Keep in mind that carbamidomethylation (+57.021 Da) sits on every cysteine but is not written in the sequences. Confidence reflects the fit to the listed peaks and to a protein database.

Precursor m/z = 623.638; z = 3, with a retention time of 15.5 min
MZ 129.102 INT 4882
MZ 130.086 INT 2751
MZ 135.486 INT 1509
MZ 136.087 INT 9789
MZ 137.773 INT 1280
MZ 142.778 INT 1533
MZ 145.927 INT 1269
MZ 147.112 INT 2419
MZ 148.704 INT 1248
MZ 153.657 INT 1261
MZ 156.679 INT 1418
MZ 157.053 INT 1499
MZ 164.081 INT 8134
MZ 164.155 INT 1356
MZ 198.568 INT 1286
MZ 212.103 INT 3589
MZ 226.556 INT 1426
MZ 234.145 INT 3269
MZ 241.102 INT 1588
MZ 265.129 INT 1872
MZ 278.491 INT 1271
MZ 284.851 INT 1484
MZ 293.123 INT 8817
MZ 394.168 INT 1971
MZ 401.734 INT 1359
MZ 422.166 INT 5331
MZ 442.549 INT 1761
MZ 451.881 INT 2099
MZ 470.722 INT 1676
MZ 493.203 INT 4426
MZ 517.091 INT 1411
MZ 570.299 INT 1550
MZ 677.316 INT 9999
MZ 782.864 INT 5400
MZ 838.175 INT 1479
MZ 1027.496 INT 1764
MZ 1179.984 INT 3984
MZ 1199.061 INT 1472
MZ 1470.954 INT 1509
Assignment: (+26)-HEEAPGHRPTTNPNASK (highly likely, 90%)
Share of listed intensity explained: 66% | Bonds covered: 9 of 16 | Protein: Cysteine and glycine-rich protein 1 (CSRP1, P21291) | Neutral mass: 1867.892 Da | Order taken from the database: P5-R8, P9-N12, P13-N14
Ions assigned:
| m/z | ion |
|---|---|
| 147.112 | y1 |
| 234.145 | y2 |
| 164.081 | b1 |
| 293.123 | b2 |
| 422.166 | b3 |
| 493.203 | b4 |
| 470.722 | b8++ |
| 677.316 | b12++ |
| 782.864 | b14++ |
| 129.102 | y1-H2O |
| 130.086 | y1-NH3 |
| 136.087 | a1 |
| 265.129 | a2 |
| 394.168 | a3 |
| 212.103 | NP internal |

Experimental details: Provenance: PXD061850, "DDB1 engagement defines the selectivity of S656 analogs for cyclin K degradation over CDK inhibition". In terms of species, the sample is from Homo sapiens. The study characterises S656, a molecular glue degrader that drives CRL4-dependent degradation of cyclin K, found in a phenotypic screen of primary acute myeloid leukemia specimens. Whole-proteome mass spectrometry compared OCI-AML5 cells treated for 5 hours with 8 µM S656 or DMSO vehicle in biological triplicate. Experimental condition: strain: OCI-AML5; material: cells. Proteolysis: trypsin. The instrument in this experiment was Q Exactive HF; ions were fragmented by HCD.